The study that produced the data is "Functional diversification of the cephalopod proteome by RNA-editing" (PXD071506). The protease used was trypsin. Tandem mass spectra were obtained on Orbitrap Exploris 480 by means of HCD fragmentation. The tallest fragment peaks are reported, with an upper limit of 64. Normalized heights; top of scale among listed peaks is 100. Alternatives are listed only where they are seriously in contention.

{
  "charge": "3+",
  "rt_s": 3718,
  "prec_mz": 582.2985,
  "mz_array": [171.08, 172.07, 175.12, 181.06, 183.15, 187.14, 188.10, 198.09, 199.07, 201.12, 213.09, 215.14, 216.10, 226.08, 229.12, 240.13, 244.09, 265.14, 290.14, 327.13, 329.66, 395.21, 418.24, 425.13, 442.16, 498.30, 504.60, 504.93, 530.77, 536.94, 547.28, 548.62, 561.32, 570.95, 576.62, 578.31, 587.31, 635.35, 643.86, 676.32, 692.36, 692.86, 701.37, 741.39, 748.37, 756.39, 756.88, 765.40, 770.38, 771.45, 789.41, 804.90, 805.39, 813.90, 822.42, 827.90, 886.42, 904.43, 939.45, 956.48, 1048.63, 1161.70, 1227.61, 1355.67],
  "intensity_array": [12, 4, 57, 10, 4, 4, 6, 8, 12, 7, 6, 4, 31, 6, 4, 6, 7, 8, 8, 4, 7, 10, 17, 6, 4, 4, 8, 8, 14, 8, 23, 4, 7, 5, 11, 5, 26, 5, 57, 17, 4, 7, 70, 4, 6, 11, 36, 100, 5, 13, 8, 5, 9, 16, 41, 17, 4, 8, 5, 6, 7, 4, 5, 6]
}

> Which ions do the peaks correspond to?
y1 175.12; y2 290.14; y3 418.24; y4 547.28; y5 676.32; y6 789.41; y6^2 395.21; y7 904.43; y8^2 530.77; y9^2 587.31; y10^2 643.86; y11^2 701.37; y12^2 765.40; y13^2 822.42; y13^3 548.62; b2 216.10; b8 956.48; y4-H2O^2 265.14; y5-H2O^2 329.66; y7-H2O 886.42; y9-H2O^2 578.31; y10-NH3^2 635.35; y11-H2O^2 692.36; y11-NH3^2 692.86; y12-H2O^2 756.39; y12-NH3^2 756.88; y13-NH3^2 813.90; b2-H2O 198.09; b2-NH3 199.07; b3-NH3 327.13; b4-NH3 442.16; b8-NH3 939.45; a2 188.10; precursor-NH3^3 576.62; internal DL-CO 201.12; internal DL 229.12; internal QD 244.09; internal DLLR 498.30

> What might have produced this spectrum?
TNQDLLRDLEEKDR, 99%